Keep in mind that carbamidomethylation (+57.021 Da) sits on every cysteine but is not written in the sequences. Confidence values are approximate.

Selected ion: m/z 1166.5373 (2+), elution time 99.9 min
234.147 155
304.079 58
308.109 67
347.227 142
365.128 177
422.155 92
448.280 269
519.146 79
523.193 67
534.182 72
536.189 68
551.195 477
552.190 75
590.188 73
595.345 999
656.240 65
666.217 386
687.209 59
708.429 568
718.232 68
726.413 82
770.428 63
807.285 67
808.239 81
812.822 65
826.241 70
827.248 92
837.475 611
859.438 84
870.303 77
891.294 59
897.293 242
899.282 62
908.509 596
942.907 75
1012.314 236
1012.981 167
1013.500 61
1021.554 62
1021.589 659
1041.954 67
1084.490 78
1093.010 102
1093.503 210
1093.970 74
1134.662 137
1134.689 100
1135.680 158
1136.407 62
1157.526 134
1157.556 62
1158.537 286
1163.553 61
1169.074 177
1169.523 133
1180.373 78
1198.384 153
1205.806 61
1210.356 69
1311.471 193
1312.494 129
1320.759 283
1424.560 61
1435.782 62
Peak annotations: y2+ (234.147); y3+ (347.227); y4+ (448.280); y5+ (595.345); y6+ (708.429); y7+ (837.475); y8+ (908.509); y9+ (1021.589); y10+ (1134.689); y11+ (1320.759); y12+ (1435.782); y18++ (1012.981); y19++ (1093.010); b2+ (308.109); b3+ (365.128); b4+ (422.155); b5+ (551.195); b6+ (666.217); b7+ (826.241); b8+ (897.293); b9+ (1012.314); b10+ (1198.384); b11+ (1311.471); b12+ (1424.560); y19-NH3++ (1084.490); b7-H2O+ (808.239); b10-H2O+ (1180.373); p-H2O++ (1157.526); y19++ isotope (1093.503)
Shortlist: {"FCGGEDCADWLLAEIFTLSK": "50%", "FCGGEDCADWILAEIFTLSK": "50%"}
These differ only by I and L, which have the same mass.

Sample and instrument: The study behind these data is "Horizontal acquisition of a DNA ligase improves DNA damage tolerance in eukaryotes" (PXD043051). The sample comes from Adineta vaga. Sample details: material: whole animal soluble protein extract. Digestion protease: trypsin. Instrument of acquisition: timsTOF Pro.